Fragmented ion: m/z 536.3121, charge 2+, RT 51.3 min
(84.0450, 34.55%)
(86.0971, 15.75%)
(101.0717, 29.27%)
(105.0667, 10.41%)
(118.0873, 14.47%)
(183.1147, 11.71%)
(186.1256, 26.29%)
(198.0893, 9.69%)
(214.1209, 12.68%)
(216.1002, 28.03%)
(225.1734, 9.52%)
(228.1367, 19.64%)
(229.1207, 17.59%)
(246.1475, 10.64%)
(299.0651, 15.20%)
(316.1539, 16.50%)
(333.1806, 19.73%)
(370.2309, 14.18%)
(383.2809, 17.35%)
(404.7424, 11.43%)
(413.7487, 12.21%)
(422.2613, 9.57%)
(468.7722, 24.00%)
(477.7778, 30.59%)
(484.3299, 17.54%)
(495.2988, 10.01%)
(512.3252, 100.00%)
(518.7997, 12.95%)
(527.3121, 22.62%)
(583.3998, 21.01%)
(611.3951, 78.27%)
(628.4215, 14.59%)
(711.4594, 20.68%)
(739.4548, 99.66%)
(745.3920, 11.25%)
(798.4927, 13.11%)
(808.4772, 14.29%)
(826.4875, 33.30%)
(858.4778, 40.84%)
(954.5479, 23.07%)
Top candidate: RLLEVQSQV - 99%
Mods: none; Elemental formula: C46H82N14O15; Error: +1.2 ppm; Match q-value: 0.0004; From protein: Protein Hook homolog 3 (HOOK3, Q86VS8); Location: 516-524; Species: Homo sapiens; Observed mass: 1070.610 Da; Order taken from the database: R1-L3
Peak labels:
(84.0450, 34.55%) E-H2O immonium
(86.0971, 15.75%) L/I immonium
(101.0717, 29.27%) Q immonium
(105.0667, 10.41%) unassigned
(118.0873, 14.47%) y1
(183.1147, 11.71%) unassigned
(186.1256, 26.29%) unassigned
(198.0893, 9.69%) int(QS-H2O)
(214.1209, 12.68%) unassigned
(216.1002, 28.03%) int(QS)
(225.1734, 9.52%) unassigned
(228.1367, 19.64%) y2-H2O
(229.1207, 17.59%) y2-NH3
(246.1475, 10.64%) y2
(299.0651, 15.20%) unassigned
(316.1539, 16.50%) y3-NH3
(333.1806, 19.73%) y3
(370.2309, 14.18%) b6²⁺
(383.2809, 17.35%) b3
(404.7424, 11.43%) b7-H2O²⁺
(413.7487, 12.21%) b7²⁺
(422.2613, 9.57%) unassigned
(468.7722, 24.00%) b8-H2O²⁺
(477.7778, 30.59%) b8²⁺
(484.3299, 17.54%) a4
(495.2988, 10.01%) b4-NH3
(512.3252, 100.00%) b4
(518.7997, 12.95%) unassigned
(527.3121, 22.62%) precursor-H2O²⁺
(583.3998, 21.01%) a5
(611.3951, 78.27%) b5
(628.4215, 14.59%) unassigned
(711.4594, 20.68%) a6
(739.4548, 99.66%) b6
(745.3920, 11.25%) unassigned
(798.4927, 13.11%) a7
(808.4772, 14.29%) b7-H2O
(826.4875, 33.30%) b7
(858.4778, 40.84%) unassigned
(954.5479, 23.07%) b8

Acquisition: The sample derives from Homo sapiens. The sample: run type: fraction series; strain: SK-N-MC expressing HLA-A*02:01; material: cells; health: Ewing sarcoma; treatment: interferon gamma; dose: 100 IU/mL; time: 24 h; extract: HLA class I peptides (bb7.2 immunoprecipitation); fraction: 7. Digestion protocol: none (no protease). Mass spectrometer Orbitrap Fusion, fragmentation HCD.